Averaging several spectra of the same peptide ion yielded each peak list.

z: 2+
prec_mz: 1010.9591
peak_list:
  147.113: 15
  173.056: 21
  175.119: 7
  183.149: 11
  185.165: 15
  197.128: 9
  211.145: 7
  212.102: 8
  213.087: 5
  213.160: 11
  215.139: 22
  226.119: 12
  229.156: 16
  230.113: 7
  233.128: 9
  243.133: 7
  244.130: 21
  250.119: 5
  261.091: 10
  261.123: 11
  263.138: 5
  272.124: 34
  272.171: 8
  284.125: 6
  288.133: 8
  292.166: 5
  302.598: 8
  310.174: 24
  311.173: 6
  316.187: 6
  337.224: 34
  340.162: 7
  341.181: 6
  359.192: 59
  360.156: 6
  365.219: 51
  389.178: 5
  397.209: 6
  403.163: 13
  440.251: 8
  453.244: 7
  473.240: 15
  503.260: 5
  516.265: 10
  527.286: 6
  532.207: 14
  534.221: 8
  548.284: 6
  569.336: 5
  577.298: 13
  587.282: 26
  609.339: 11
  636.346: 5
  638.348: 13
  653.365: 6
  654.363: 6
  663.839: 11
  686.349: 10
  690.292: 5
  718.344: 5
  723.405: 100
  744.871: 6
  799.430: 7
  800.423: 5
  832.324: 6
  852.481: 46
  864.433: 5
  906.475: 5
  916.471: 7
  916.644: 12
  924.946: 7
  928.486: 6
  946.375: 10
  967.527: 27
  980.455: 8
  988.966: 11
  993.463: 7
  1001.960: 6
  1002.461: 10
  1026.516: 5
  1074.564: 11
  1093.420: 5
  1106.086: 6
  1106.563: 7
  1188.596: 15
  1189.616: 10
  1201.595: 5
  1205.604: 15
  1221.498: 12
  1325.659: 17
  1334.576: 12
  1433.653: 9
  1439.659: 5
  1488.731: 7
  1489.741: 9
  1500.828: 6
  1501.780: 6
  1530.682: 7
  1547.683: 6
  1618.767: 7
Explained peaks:
147.113  y1 +K
310.174  y2 +Y
473.240  y3 +Y
587.282  y4 +N
686.349  y5 +V
799.430  y6 +L
1074.564  y8 +FQ
1188.596  y9 +N
1325.659  y10 +H
1488.731  y11 +Y
744.871  y11(2+)
360.156  b3 +EVM
292.166  y2-H2O
1530.682  b12-H2O
1001.960  precursor-H2O(2+)
1002.461  precursor-NH3(2+)
311.173  y2 isotope
800.423  y6 isotope
1189.616  y9 isotope
1489.741  y11 isotope
Interpretation: EVME[+43.9898]YHNFQLVNYYK
Reliability: 90%
Next best: E[+43.9898]VMEYHNFQLVNYYK (10%)
Modifications: carboxylation on E4
Formula: C93H129N21O28S
Share of listed intensity explained: 18%
Backbone bonds with an ion: 11 of 14
Protein: Adenylosuccinate synthetase (purA, P0A7D4)
Residues: 164-178

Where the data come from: Taxonomy: Escherichia coli. MS/MS fragmentation: HCD.